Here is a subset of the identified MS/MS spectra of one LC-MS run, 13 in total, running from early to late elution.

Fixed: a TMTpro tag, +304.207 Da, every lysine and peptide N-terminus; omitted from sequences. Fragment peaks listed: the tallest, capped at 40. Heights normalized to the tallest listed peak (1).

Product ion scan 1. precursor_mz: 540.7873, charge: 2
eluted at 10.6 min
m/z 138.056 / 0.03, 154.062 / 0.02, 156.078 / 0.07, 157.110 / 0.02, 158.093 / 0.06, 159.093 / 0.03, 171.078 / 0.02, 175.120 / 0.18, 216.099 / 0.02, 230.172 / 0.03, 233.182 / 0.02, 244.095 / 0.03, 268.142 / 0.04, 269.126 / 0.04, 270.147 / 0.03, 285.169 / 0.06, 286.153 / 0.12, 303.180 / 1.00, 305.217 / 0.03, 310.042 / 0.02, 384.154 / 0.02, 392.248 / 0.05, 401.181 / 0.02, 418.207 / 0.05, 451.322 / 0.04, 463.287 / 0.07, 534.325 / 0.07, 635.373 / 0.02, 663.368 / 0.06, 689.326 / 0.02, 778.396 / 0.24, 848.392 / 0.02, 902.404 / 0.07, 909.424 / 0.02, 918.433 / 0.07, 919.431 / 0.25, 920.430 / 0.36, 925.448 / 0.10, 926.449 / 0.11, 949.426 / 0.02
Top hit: SAAEDQR
Chance of being right: 99%
Bond coverage: 6 of 6; Precursor neutral mass: 1079.560 Da; Residues whose order the peaks leave open: none
Fragment ions: 157.110 y1-H2O, 158.093 y1-NH3, 175.120 y1, 216.099 internal DQ-CO, 244.095 internal DQ, 285.169 y2-H2O, 286.153 y2-NH3, 303.180 y2, 305.217 whole tag, 392.248 b1, 401.181 y3-NH3, 418.207 y3, 463.287 b2, 534.325 b3, 635.373 a4, 663.368 b4, 689.326 y6, 778.396 b5

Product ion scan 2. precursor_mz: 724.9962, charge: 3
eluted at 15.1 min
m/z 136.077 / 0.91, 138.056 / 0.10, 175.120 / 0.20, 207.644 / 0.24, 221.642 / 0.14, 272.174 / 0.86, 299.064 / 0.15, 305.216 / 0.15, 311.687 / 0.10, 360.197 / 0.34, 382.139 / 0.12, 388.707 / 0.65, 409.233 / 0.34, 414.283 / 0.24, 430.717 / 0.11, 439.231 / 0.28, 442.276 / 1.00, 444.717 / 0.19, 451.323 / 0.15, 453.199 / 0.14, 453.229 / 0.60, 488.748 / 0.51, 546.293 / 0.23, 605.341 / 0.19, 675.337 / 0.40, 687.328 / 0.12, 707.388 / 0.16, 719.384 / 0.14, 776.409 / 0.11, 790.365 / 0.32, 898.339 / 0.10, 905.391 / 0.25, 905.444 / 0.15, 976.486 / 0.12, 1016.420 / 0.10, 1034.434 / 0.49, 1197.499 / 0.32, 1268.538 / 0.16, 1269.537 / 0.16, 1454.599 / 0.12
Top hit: HYNGEAYEDDEHHPR
Chance of being right: 99%
Bond coverage: 14 of 14; Precursor neutral mass: 2171.967 Da; Residues whose order the peaks leave open: none
Fragment ions: 136.077 immonium Y, 175.120 y1, 221.642 b1 2+, 272.174 y2, 305.216 whole tag, 360.197 b3 2+, 382.139 internal DEH, 388.707 b4 2+, 409.233 y3, 414.283 a1, 442.276 b1, 444.717 b5-NH3 2+, 453.199 y7 2+, 453.229 b5 2+, 488.748 b6 2+, 546.293 y4, 605.341 b2, 675.337 y5, 719.384 b3, 776.409 b4, 790.365 y6, 905.391 y7, 905.444 b5, 976.486 b6, 1016.420 y8-H2O, 1034.434 y8, 1197.499 y9, 1268.538 y10, 1269.537 y10 13C, 1454.599 y12

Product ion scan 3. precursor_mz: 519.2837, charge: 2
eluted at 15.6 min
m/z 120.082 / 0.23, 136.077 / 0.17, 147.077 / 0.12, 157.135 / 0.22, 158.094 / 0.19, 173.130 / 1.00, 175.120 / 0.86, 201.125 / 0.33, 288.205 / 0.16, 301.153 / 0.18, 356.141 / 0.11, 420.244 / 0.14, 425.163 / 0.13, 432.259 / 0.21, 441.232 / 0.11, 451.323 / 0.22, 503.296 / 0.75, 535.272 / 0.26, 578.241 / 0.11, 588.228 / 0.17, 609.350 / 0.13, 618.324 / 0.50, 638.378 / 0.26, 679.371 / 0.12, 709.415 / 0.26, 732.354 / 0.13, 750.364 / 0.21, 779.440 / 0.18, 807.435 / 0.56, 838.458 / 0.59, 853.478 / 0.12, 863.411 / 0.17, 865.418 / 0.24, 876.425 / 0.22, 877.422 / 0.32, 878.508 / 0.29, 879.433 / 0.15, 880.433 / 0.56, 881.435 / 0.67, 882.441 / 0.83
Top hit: DDGASLR
Chance of being right: 90%
Bond coverage: 4 of 6; Precursor neutral mass: 1036.553 Da; Residues whose order the peaks leave open: G3-S5
Fragment ions: 158.094 y1-NH3, 175.120 y1, 288.205 y2, 301.153 y6-NH3 2+, 420.244 b1, 503.296 y5, 535.272 b2, 618.324 y6, 732.354 b5-H2O, 750.364 b5

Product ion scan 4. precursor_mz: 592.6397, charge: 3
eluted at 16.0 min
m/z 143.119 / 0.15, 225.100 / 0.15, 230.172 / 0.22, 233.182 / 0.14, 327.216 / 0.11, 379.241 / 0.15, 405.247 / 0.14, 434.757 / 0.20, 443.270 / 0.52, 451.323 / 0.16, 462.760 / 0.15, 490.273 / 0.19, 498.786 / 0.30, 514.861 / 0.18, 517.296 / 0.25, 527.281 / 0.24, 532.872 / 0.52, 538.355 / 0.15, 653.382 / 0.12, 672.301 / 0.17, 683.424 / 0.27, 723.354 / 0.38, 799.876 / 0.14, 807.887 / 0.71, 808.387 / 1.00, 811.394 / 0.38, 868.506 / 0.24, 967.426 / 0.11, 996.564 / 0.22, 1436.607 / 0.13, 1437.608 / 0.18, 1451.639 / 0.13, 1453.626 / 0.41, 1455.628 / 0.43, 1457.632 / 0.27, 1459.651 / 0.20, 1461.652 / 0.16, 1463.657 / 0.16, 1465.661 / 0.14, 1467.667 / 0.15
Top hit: ESSDEDRDSK
Chance of being right: 90%
Bond coverage: 6 of 9; Precursor neutral mass: 1774.897 Da; Residues whose order the peaks leave open: E1-D4
Fragment ions: 405.247 y4 2+, 451.323 y1, 462.760 y5 2+, 527.281 y6 2+, 538.355 y2, 653.382 y3, 723.354 b4, 967.426 b6

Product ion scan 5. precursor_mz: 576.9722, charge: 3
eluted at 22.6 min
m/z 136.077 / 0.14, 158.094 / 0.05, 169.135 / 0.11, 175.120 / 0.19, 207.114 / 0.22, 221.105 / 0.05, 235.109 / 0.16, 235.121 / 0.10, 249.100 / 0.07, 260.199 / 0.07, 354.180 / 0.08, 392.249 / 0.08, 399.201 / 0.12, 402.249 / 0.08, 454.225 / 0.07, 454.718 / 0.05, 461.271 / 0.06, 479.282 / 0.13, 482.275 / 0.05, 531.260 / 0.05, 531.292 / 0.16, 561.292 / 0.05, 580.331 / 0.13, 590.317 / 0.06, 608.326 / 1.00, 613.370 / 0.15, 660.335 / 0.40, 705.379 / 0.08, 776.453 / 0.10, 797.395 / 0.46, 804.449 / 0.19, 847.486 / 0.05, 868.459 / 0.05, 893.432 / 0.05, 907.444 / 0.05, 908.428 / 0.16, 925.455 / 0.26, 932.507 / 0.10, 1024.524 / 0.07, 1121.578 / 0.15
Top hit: SSEPVQHEENIR
Chance of being right: 99%
Bond coverage: 10 of 11; Precursor neutral mass: 1727.895 Da; Residues whose order the peaks leave open: N10-I11
Fragment ions: 158.094 y1-NH3, 175.120 y1, 392.249 b1, 399.201 y6 2+, 402.249 y3, 454.225 y7-H2O 2+, 454.718 y7-NH3 2+, 461.271 b2-H2O, 479.282 b2, 531.292 y4, 561.292 y9 2+, 580.331 a3, 590.317 b3-H2O, 608.326 b3, 660.335 y5, 705.379 b4, 776.453 a5, 797.395 y6, 804.449 b5, 907.444 y7-H2O, 908.428 y7-NH3, 925.455 y7, 932.507 b6, 1024.524 y8, 1121.578 y9

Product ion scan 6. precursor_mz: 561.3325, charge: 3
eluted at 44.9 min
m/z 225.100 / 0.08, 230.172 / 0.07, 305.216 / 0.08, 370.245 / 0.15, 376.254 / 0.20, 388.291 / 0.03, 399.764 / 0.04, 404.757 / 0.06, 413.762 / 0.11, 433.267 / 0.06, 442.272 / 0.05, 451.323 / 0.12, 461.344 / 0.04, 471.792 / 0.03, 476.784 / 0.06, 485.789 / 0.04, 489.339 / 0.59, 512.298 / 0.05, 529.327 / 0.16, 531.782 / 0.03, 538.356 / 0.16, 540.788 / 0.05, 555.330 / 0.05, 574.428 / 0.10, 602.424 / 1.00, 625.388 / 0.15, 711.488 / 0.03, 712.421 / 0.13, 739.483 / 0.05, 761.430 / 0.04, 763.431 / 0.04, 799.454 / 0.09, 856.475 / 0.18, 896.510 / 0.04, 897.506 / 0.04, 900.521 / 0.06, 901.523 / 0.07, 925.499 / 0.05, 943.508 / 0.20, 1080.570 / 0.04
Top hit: ALLHSGSSSSK
Chance of being right: 99%
Bond coverage: 10 of 10; Precursor neutral mass: 1680.976 Da; Residues whose order the peaks leave open: none
Fragment ions: 225.100 internal HS, 305.216 whole tag, 370.245 b4 2+, 376.254 b1, 404.757 b5-H2O 2+, 413.762 b5 2+, 433.267 b6-H2O 2+, 442.272 b6 2+, 451.323 y1, 461.344 a2, 476.784 b7-H2O 2+, 485.789 b7 2+, 489.339 b2, 531.782 y8-H2O 2+, 538.356 y2, 540.788 y8 2+, 555.330 parent-H2O 3+, 574.428 a3, 602.424 b3, 625.388 y3, 711.488 a4, 712.421 y4, 739.483 b4, 799.454 y5, 856.475 y6, 925.499 y7-H2O, 943.508 y7, 1080.570 y8

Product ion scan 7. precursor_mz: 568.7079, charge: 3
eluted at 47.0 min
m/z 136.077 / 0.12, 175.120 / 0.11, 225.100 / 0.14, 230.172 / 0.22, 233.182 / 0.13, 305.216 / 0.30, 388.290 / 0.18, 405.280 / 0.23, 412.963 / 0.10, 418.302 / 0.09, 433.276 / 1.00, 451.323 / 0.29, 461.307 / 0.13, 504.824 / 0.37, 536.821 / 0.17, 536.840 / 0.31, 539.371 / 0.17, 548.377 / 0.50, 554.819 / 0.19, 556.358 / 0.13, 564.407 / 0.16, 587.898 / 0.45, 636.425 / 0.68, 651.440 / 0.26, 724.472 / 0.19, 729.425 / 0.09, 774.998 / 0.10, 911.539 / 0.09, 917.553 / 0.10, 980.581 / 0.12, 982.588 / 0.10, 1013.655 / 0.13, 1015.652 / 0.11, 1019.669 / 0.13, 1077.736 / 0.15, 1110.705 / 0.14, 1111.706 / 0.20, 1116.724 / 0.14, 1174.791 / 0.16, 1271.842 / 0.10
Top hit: QPPPKPK
Chance of being right: 99%
Bond coverage: 5 of 6; Precursor neutral mass: 1703.102 Da; Residues whose order the peaks leave open: P4-K5
Fragment ions: 305.216 whole tag, 405.280 a1, 433.276 b1, 451.323 y1, 539.371 y4 2+, 548.377 y2, 587.898 y5 2+, 636.425 y6 2+, 724.472 internal PPPK, 1077.736 y4, 1174.791 y5, 1271.842 y6

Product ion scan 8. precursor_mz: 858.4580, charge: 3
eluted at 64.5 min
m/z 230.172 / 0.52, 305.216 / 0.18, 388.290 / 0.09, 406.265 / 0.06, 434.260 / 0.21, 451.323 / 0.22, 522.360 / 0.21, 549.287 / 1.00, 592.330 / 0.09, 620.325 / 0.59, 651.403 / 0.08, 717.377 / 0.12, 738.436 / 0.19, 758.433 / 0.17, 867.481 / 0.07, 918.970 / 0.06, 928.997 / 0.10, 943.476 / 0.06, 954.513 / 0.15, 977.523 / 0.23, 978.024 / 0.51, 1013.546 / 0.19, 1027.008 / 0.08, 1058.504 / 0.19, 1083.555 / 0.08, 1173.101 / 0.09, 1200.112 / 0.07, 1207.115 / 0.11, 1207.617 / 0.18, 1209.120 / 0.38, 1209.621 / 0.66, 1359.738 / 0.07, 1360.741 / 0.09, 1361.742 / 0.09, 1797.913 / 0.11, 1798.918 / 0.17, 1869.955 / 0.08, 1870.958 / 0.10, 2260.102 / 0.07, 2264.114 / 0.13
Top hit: EDAPPEDKESESEAK
Chance of being right: 99%
Bond coverage: 13 of 14; Precursor neutral mass: 2572.352 Da; Residues whose order the peaks leave open: P5-E6
Fragment ions: 305.216 whole tag, 406.265 a1, 434.260 b1, 451.323 y1, 522.360 y2, 549.287 b2, 592.330 a3, 620.325 b3, 651.403 y3, 717.377 b4, 738.436 y4, 758.433 y8 2+, 867.481 y5, 928.997 y11 2+, 943.476 b6, 954.513 y6, 977.523 y12 2+, 978.024 y12 2+ 13C, 1058.504 b7, 1083.555 y7

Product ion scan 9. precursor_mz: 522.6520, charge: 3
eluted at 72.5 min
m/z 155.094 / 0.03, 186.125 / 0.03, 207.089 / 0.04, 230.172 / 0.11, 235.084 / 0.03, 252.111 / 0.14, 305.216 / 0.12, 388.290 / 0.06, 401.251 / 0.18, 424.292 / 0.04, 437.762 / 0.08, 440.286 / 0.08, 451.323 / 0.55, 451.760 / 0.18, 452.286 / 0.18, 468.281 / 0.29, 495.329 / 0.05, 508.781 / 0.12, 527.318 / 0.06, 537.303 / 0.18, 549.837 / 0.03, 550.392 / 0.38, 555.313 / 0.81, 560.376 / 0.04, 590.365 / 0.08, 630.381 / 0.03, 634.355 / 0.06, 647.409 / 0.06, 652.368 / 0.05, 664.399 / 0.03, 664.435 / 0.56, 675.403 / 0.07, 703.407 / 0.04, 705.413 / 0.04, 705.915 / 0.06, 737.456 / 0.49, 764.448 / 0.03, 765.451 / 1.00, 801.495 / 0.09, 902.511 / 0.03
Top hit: YSPLHNVK
Chance of being right: 99%
Bond coverage: 7 of 7; Precursor neutral mass: 1564.934 Da; Residues whose order the peaks leave open: none
Fragment ions: 252.111 internal HN, 305.216 whole tag, 401.251 y4 2+, 440.286 a1, 451.323 y1, 451.760 b5 2+, 468.281 b1, 508.781 b6 2+, 527.318 a2, 537.303 b2-H2O, 549.837 y7 2+, 550.392 y2, 555.313 b2, 634.355 b3-H2O, 647.409 y3-NH3, 652.368 b3, 664.435 y3, 737.456 a4, 765.451 b4, 801.495 y4, 902.511 b5

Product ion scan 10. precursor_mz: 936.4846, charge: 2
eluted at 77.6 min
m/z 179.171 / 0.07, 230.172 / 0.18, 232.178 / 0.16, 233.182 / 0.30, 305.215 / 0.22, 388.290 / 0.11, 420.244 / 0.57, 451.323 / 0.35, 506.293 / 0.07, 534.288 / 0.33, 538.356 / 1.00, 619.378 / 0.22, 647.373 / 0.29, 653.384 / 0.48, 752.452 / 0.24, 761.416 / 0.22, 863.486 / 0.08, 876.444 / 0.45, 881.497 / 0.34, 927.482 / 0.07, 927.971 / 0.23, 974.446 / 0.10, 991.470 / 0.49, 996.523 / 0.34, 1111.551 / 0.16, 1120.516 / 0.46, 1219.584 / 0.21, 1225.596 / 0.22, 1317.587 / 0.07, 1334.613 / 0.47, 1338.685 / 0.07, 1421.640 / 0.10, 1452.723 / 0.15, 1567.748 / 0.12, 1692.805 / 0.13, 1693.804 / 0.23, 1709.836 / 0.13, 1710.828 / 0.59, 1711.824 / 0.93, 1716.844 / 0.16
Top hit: DNLNDDEVDSK
Chance of being right: 99%
Bond coverage: 10 of 10; Precursor neutral mass: 1870.955 Da; Residues whose order the peaks leave open: none
Fragment ions: 305.215 whole tag, 420.244 b1, 451.323 y1, 506.293 a2, 534.288 b2, 538.356 y2, 619.378 a3, 647.373 b3, 653.384 y3, 752.452 y4, 761.416 b4, 863.486 y5-H2O, 876.444 b5, 881.497 y5, 927.482 parent-H2O 2+, 927.971 parent-NH3 2+, 974.446 b6-NH3, 991.470 b6, 996.523 y6, 1111.551 y7, 1120.516 b7, 1219.584 b8, 1225.596 y8, 1317.587 b9-NH3, 1334.613 b9, 1338.685 y9, 1421.640 b10, 1452.723 y10

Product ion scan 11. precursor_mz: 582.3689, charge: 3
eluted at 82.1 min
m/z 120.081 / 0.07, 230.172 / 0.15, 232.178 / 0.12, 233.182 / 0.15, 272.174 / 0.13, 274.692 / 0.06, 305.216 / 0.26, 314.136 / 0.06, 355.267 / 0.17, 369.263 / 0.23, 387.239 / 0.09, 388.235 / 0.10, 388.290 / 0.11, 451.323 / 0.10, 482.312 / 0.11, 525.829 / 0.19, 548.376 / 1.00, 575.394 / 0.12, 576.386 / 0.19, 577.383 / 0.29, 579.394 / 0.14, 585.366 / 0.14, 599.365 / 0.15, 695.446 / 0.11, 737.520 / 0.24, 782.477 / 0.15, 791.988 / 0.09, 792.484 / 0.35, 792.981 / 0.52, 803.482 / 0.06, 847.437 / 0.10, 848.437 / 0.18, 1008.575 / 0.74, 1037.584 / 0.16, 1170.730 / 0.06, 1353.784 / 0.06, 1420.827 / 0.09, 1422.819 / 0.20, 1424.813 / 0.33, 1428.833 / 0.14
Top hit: KPESFPK
Chance of being right: 98%
Bond coverage: 5 of 6; Precursor neutral mass: 1744.085 Da; Residues whose order the peaks leave open: P2-E3
Fragment ions: 120.081 immonium F, 274.692 y2 2+, 305.216 whole tag, 314.136 internal PES, 369.263 b1 2+, 451.323 y1, 482.312 b3 2+, 525.829 b4 2+, 548.376 y2, 599.365 b5 2+, 695.446 y3, 737.520 b1, 782.477 y4, 1008.575 y6

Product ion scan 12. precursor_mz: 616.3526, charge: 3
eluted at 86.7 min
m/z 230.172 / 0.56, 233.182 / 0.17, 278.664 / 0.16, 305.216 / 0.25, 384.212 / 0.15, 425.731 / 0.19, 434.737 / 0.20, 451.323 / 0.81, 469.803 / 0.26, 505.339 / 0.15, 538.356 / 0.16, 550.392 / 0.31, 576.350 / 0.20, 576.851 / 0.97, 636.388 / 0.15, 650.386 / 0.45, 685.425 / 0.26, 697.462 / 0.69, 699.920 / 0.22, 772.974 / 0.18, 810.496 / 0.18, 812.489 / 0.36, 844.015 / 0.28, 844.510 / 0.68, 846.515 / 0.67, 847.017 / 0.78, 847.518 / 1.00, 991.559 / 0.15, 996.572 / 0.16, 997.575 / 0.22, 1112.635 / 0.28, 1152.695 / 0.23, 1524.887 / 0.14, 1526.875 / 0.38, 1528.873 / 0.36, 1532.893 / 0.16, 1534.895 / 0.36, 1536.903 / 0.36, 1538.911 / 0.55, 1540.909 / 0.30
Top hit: GGHAGTTYIFSK
Chance of being right: 90%
Bond coverage: 4 of 11; Precursor neutral mass: 1846.036 Da; Residues whose order the peaks leave open: G1-H3, A4-I9
Fragment ions: 278.664 b3 2+, 305.216 whole tag, 384.212 b6-H2O 2+, 434.737 b7-H2O 2+, 451.323 y1, 538.356 y2, 685.425 y3

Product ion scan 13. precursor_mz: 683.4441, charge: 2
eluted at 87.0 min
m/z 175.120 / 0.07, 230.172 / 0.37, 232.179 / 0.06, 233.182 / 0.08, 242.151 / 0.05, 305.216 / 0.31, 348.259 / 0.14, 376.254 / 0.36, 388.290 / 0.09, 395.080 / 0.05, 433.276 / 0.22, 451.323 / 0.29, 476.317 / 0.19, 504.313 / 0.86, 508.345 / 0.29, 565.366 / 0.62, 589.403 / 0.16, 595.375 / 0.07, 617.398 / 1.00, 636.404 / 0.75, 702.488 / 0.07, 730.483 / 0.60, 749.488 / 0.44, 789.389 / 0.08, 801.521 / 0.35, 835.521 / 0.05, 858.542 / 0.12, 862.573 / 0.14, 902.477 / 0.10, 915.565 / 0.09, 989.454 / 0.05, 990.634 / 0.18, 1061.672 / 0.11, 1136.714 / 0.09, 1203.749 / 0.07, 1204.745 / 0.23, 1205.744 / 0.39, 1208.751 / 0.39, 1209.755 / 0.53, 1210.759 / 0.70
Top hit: QALLAGGK
Chance of being right: 99%
Bond coverage: 7 of 7; Precursor neutral mass: 1364.874 Da; Residues whose order the peaks leave open: none
Fragment ions: 242.151 internal LAG, 305.216 whole tag, 433.276 b1, 451.323 y1, 476.317 a2, 504.313 b2, 508.345 y2, 565.366 y3, 589.403 a3, 617.398 b3, 636.404 y4, 702.488 a4, 730.483 b4, 749.488 y5, 801.521 b5, 858.542 b6, 862.573 y6, 915.565 b7

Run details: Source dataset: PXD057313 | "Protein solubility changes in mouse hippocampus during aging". Organism: Mus musculus. Conditions of this sample: run type: fraction series; material: hippocampus; fraction: 12. Peptides were generated by digestion with trypsin. Precursors were fragmented using HCD; instrument: Orbitrap Exploris 480.